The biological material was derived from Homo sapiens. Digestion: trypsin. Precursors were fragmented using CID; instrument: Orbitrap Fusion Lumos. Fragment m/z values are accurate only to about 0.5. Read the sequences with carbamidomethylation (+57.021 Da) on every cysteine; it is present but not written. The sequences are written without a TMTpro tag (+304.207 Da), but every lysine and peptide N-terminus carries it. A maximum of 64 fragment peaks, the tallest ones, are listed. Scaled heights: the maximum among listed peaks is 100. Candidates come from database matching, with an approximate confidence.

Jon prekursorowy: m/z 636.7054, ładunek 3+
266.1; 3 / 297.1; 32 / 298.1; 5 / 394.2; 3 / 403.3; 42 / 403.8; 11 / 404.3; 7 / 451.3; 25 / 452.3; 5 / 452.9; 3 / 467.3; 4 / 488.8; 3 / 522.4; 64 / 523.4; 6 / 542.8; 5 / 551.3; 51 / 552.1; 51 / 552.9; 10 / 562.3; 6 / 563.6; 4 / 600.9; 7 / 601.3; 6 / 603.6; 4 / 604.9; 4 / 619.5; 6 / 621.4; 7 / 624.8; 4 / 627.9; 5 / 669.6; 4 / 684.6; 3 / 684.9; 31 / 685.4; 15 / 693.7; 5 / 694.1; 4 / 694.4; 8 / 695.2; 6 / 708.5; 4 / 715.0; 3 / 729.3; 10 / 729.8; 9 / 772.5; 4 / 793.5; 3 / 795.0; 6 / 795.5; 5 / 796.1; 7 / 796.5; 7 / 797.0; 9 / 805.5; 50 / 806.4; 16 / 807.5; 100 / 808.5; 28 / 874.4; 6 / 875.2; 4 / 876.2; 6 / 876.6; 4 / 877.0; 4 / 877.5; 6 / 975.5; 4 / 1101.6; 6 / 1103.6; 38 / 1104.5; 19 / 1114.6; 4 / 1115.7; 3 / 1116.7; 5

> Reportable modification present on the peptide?
No, there is none to report.

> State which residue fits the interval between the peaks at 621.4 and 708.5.
The gap is 87.1, which matches serine (S), residue mass 87.0.

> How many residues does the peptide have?
13 amino acid residues.

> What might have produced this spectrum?
SSSQIPAQPSVAK, almost certain, 99%

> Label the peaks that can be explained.
451.3: y1 +K, 522.4: y2 +A, 621.4: y3 +V, 708.5: y4 +S, 805.5: y5 +P, 403.3: y5^2+, 467.3: y6^2+ +Q, 1101.6: y8 +PA, 551.3: y8^2+, 694.4: b4, 807.5: b5 +I, 452.9: b6^2+ +P, 975.5: b7 +A, 1103.6: b8 +Q, 600.9: b9^2+ +P, 729.3: b12^2+ +SVA, 684.9: b11-H2O^2+, 452.3: y1 13C, 523.4: y2 13C, 806.4: y5 13C, 808.5: b5 13C, 1104.5: b8 13C